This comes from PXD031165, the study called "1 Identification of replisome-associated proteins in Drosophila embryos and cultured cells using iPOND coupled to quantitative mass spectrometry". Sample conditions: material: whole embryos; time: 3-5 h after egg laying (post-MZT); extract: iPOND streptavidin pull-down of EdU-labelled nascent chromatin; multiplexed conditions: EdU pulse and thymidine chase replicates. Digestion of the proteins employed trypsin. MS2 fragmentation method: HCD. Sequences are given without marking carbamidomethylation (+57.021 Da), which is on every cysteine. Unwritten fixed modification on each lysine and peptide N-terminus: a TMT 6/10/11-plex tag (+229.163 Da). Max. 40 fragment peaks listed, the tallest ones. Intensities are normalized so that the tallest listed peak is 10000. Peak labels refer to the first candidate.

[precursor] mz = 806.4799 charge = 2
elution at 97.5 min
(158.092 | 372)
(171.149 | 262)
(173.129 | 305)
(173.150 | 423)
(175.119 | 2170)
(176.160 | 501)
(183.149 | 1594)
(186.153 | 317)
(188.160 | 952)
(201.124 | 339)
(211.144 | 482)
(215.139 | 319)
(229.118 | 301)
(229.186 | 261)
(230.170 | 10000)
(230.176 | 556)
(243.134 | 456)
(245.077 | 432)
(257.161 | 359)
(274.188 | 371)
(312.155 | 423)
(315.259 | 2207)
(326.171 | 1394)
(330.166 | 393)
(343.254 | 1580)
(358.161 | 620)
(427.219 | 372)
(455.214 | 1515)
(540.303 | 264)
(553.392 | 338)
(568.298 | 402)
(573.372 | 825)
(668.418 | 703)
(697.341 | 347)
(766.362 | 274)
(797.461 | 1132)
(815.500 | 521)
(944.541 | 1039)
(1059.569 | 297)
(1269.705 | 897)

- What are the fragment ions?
    175.119 y1
  274.188 y2
  573.372 y5
  815.500 y7
  944.541 y8
  1059.569 y9
  1269.705 y11
  343.254 b1
  553.392 b3
  668.418 b4
  797.461 b5
  158.092 y1-NH3
  257.161 y2-NH3
  315.259 a1
  312.155 int. LES-H2O
  326.171 int. PID
  330.166 int. LES
  358.161 int. IDE
  455.214 int. PIDE
  568.298 int. PIDEL
  697.341 int. PIDELE
  230.170 tag ion

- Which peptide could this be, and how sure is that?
  LPIDELESLVVR
Match confidence: confident

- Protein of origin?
  RE02581p (Nrd1, Q5U158), residues 310 to 321.

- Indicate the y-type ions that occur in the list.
  y1, y2, y5, y7, y8, y9 and y11.

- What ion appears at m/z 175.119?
  The peak at m/z 175.119 comes from y1, that is, the last residue (R), charge 1+.

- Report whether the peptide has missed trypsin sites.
  No missed cleavages.